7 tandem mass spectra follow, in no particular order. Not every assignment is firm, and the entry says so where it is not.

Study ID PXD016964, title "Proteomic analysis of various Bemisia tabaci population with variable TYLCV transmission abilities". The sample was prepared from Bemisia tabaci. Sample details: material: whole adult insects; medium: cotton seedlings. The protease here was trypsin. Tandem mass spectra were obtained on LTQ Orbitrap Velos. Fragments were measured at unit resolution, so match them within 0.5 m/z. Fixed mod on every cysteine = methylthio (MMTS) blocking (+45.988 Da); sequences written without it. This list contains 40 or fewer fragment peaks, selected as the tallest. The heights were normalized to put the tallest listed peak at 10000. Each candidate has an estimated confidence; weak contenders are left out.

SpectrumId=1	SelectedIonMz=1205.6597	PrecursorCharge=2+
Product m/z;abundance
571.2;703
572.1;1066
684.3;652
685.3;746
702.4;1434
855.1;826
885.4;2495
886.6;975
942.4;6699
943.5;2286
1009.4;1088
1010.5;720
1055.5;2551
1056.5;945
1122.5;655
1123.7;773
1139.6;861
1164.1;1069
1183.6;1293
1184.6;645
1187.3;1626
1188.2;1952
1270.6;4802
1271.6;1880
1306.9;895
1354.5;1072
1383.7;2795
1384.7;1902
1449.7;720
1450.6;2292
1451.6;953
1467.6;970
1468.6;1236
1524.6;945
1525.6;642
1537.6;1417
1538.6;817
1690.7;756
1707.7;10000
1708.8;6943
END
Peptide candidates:
* QITDMLPNILSQLGPEGLTQLK at M+1 [medium]
* QITDMLPN[Deamidated]ILSQLGPEGLTQLK [very low]
A deamidated peptide is hard to tell from a heavier isotope of the unmodified one.
Peaks accounted for, assuming the first:
571.2  b5-H2O
572.1  b5-NH3
684.3  b6-H2O
685.3  b6-NH3
702.4  b6
885.4  y8
886.6  y8 iso1
942.4  y9
943.5  y9 iso1
1009.4  b9-NH3
1010.5  b9-NH3 iso1
1055.5  y10
1056.5  y10 iso1
1122.5  b10-NH3
1139.6  b10
1183.6  y11
1184.6  y11 iso1
1270.6  y12
1271.6  y12 iso1
1354.5  b12
1383.7  y13
1384.7  y13 iso1
1449.7  b13-H2O
1450.6  b13-NH3
1451.6  b13-NH3 iso1
1467.6  b13
1524.6  b14
1525.6  b14 iso1
1690.7  y16-NH3
1707.7  y16
1708.8  y16 iso1

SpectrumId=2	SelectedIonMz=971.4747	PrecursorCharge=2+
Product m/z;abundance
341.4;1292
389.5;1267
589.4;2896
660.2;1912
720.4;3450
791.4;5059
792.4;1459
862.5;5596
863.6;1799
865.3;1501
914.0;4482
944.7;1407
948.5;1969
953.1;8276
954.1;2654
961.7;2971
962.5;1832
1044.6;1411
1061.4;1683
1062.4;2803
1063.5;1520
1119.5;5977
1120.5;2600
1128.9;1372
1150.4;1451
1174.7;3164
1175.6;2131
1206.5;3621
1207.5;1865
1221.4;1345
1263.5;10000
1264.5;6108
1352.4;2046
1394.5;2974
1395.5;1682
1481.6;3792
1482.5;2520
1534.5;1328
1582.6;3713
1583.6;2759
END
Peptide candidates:
* NPFTSMGSGSLAAMSILEK at M+1 [high]
Peaks accounted for:
589.4  y5
660.2  b6-H2O
720.4  y6
791.4  y7
792.4  y7 iso1
862.5  y8
863.6  y8 iso1
865.3  y17 2+
914.0  y18 2+
961.7  parent-H2O 2+
1061.4  b11-H2O
1062.4  y10
1063.5  y10 iso1
1119.5  y11
1120.5  y11 iso1
1150.4  b12
1206.5  y12
1207.5  y12 iso1
1221.4  b13
1263.5  y13
1264.5  y13 iso1
1352.4  b14
1394.5  y14
1395.5  y14 iso1
1481.6  y15
1482.5  y15 iso1
1534.5  b16-H2O
1582.6  y16
1583.6  y16 iso1

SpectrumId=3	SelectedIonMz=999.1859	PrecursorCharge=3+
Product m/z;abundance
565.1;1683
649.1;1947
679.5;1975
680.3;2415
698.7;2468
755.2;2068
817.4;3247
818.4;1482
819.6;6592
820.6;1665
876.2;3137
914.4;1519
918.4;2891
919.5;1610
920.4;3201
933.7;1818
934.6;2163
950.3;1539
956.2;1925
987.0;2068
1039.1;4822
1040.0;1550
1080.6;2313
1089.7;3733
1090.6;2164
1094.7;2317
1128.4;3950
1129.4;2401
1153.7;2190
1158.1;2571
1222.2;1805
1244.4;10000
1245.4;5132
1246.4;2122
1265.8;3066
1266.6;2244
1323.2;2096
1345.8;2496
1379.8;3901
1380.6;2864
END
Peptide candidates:
* HVIDSHTQPIPAVLEIPSKDHPYDASK at M+1 [high]
Peaks accounted for:
565.1  b10 2+ or y5-H2O
649.1  b12 2+
679.5  y12 2+
680.3  y6
698.7  b13 2+
755.2  b14 2+
817.4  y7
818.4  y7 iso1
819.6  b15 2+
876.2  b16 2+
918.4  b8
919.5  b8 iso1
920.4  y25 3+
950.3  b26 3+
1039.1  y19 2+
1080.6  b20-H2O 2+
1089.7  b20 2+
1128.4  b10
1129.4  b10 iso1
1153.7  y21 2+
1158.1  b21 2+
1222.2  y22 2+
1244.4  y11
1245.4  y11 iso1
1265.8  y23 2+
1323.2  y24 2+
1345.8  b24 2+
1379.8  y25 2+

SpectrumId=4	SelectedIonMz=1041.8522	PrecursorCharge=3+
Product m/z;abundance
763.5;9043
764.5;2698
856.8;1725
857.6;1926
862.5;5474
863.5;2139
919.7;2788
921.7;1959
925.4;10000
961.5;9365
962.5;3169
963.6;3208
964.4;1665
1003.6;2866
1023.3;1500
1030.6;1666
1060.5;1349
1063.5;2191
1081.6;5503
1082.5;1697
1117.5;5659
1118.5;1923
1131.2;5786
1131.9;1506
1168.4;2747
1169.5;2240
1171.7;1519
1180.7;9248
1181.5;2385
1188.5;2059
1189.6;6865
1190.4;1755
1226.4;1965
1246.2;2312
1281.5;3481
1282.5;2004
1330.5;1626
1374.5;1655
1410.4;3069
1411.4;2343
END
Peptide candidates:
* LRDPTTCAFMVEPIQGEAGVVVPDAGYLK at M+1 [fairly high]
Peaks accounted for:
763.5  y7
764.5  y7 iso1
856.8  y17 2+
862.5  y8
863.5  y8 iso1
921.7  y18 2+
961.5  y9
962.5  y9 iso1
1003.6  b18 2+
1060.5  y10
1081.6  b20 2+
1117.5  y11
1118.5  y11 iso1
1131.2  b21 2+
1171.7  b22-H2O 2+ or y12-NH3
1180.7  b22 2+
1188.5  y12
1281.5  b11
1282.5  b11 iso1
1374.5  y14
1410.4  b12
1411.4  b12 iso1

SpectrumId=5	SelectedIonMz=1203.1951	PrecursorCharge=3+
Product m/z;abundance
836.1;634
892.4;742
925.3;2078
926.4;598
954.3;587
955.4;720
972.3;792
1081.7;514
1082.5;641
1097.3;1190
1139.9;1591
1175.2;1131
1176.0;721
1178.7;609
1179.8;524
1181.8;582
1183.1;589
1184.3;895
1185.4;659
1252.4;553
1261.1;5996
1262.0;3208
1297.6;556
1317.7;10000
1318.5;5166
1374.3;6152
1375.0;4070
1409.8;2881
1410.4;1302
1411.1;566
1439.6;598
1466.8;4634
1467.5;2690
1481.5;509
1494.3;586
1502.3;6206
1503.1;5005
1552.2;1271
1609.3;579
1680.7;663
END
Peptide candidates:
* AETSDVANAILDGADCVMLSGETAKGDYPLECVR at M+2 [low]
* AETSDVAN[Deamidated]AILDGADCVMLSGETAKGDYPLECVR at M+1 [very low]
A deamidated peptide is hard to tell from a heavier isotope of the unmodified one.
Peaks accounted for, assuming the first:
892.4  y16 2+
925.3  y7
926.4  y7 iso1
954.3  b10-H2O
955.4  b10-NH3
972.3  b10
1081.7  y19 2+
1097.3  y9
1139.9  y20 2+
1175.2  y21 2+
1261.1  y23 2+
1317.7  y24 2+
1374.3  y25 2+
1409.8  y26 2+
1466.8  y27 2+
1502.3  y28 2+
1552.2  y29 2+
1609.3  y30 2+

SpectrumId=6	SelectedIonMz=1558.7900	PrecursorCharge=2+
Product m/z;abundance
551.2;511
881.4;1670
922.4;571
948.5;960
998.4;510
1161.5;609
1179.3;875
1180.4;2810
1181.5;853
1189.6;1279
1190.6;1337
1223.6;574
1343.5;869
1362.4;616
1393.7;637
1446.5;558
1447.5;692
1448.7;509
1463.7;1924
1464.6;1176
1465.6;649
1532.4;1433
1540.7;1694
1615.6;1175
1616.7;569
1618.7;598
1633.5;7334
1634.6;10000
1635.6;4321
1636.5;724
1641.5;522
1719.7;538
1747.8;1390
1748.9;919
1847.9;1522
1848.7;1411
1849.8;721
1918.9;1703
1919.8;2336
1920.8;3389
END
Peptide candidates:
* QVTTPEEIAQVATISANGDGAIGNLISDAMK at M+2 [medium]
* QVTTPEEIAQVATISAN[Deamidated]GDGAIGNLISDAMK at M+1 [very low]
A deamidated peptide is hard to tell from a heavier isotope of the unmodified one.
Peaks accounted for, assuming the first:
551.2  y5
881.4  b8-NH3
948.5  y9
1189.6  y12
1343.5  y27 2+
1393.7  y28 2+
1463.7  b14-H2O
1464.6  b14-H2O iso1
1847.9  y19
1848.7  y19 iso1
1918.9  y20
1919.8  y20 iso1

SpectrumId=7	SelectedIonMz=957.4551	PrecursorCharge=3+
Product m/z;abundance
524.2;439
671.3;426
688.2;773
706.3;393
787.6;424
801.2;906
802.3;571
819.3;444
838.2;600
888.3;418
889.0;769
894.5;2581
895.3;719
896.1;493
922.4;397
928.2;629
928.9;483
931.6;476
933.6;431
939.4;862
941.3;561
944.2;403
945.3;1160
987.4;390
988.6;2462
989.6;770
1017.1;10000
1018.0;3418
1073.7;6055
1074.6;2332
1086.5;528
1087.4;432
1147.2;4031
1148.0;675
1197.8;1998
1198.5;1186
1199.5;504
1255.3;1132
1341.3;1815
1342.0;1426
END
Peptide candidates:
* STN[Deamidated]GDTFLGGEDFDNVLVNHLVTEFK at M+1 [fairly high]
Peaks accounted for:
524.2  y4
706.3  b7-H2O
819.3  b8-H2O
838.2  y14 2+
894.5  b9 or y24 3+
987.4  y8
988.6  y17 2+
1017.1  y18 2+
1073.7  y19 2+
1086.5  y9
1087.4  y9 iso1
1147.2  y20 2+
1197.8  y21 2+
1255.3  y22 2+
1341.3  y24 2+